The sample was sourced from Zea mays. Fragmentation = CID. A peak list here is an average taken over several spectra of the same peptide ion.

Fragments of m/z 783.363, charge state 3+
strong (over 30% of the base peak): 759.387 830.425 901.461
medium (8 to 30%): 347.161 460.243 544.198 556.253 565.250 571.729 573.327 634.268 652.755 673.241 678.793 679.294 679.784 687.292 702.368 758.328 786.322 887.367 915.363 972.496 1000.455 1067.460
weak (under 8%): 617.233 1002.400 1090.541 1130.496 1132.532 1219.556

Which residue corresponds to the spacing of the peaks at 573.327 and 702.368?
The residue matching the gap of 129.041 is glutamate (E), residue mass 129.043.

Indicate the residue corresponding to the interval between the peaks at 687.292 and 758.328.
The gap amounts to 71.036; the matching residue is alanine (A) at residue mass 71.037.

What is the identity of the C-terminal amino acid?
R, arginine.

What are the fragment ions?
347.161,y3
460.243,y4
573.327,y5
702.368,y6
759.387,y7
830.425,y8
901.461,y9
972.496,y10
1132.532,y11
1219.556,y12
1067.460,y20^2
556.253,b5
687.292,b6
758.328,b7
887.367,b8
1000.455,b9
544.198,internal PDEMA
673.241,internal PDEMAE

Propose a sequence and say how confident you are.
LTPDEMAELESC[Carbamidomethyl]AAAGEILGDR
Estimated confidence: near certain, 99%
Other contenders: none

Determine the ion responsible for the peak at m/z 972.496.
The peak at m/z 972.496 is assigned to y10, which represents the last 10 residues (AAAGEILGDR), charge 1+.

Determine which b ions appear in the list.
b5, b6, b7, b8 and b9.